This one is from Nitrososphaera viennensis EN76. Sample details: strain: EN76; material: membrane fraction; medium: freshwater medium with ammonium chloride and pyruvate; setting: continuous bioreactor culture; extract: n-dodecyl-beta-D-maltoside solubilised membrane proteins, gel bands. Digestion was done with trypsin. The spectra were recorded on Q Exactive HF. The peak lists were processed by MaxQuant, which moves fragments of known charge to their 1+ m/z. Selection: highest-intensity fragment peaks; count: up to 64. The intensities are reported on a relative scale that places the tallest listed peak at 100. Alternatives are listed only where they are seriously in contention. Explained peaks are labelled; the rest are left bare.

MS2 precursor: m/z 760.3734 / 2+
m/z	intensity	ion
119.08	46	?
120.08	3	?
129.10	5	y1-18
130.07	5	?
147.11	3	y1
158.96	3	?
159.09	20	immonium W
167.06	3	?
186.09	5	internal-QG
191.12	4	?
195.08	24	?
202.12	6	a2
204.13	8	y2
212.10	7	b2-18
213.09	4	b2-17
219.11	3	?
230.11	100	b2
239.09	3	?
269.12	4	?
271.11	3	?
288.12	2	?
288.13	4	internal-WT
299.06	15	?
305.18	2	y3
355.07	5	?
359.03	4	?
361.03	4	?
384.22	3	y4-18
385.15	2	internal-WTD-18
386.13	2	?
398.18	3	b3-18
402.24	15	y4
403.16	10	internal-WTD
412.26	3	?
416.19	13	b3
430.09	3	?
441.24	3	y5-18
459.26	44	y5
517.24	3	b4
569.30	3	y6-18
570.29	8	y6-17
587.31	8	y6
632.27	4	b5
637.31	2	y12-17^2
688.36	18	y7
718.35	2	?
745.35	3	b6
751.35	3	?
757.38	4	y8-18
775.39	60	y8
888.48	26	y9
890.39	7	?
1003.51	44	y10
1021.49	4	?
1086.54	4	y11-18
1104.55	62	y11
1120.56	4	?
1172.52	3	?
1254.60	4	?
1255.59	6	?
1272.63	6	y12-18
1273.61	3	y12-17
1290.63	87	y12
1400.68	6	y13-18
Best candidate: TQWTDISTQGPTGK
How sure: very high, 99%
Precursor error: +0.5 ppm
Cleavages seen: 12 of 13
Taxon: Nitrososphaera viennensis